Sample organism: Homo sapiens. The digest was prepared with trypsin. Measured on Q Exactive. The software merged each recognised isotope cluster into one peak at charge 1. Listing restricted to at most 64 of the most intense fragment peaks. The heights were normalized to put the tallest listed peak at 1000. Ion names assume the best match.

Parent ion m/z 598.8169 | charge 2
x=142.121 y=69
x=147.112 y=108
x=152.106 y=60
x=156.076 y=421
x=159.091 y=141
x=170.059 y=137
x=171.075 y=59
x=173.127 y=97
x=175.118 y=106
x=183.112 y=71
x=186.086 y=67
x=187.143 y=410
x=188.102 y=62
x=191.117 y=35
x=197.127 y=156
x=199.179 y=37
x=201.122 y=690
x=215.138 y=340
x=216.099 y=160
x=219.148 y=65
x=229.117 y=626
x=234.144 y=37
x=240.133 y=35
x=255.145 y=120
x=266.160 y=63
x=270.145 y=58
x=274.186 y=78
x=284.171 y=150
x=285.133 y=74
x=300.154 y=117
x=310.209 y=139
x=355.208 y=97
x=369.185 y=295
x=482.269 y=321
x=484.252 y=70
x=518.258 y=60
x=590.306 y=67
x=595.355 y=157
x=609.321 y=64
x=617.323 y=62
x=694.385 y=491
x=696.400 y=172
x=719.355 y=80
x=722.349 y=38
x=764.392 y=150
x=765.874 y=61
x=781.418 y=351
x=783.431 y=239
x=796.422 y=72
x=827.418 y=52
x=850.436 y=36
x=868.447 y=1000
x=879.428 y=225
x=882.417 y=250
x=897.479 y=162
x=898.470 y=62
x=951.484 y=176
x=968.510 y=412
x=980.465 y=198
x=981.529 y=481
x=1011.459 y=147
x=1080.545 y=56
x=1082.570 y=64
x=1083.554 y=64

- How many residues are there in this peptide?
  The peptide has 11 residues.

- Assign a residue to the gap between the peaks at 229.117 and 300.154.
  Spacing 71.037 -> alanine (A), residue mass 71.037.

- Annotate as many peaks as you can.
  156.076 (y1), 255.145 (y2), 369.185 (y3), 482.269 (y4), 595.355 (y5), 696.400 (y6), 783.431 (y7), 897.479 (y8), 968.510 (y9), 229.117 (b2), 300.154 (b3), 951.484 (y9-NH3), 201.122 (a2), 590.306 (precursor-NH3++)

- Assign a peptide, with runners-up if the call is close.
  VEANSTLLNVH (confidence 0.99)

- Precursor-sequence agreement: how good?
  Since the calculated m/z is 598.8171, the error works out to -0.4 ppm.

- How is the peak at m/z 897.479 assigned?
  The signal at m/z 897.479 is annotated y8: the last 8 residues (NSTLLNVH), charge 1+.

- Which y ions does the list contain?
  y1, y2, y3, y4, y5, y6, y7, y8 and y9.

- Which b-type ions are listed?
  b2 and b3.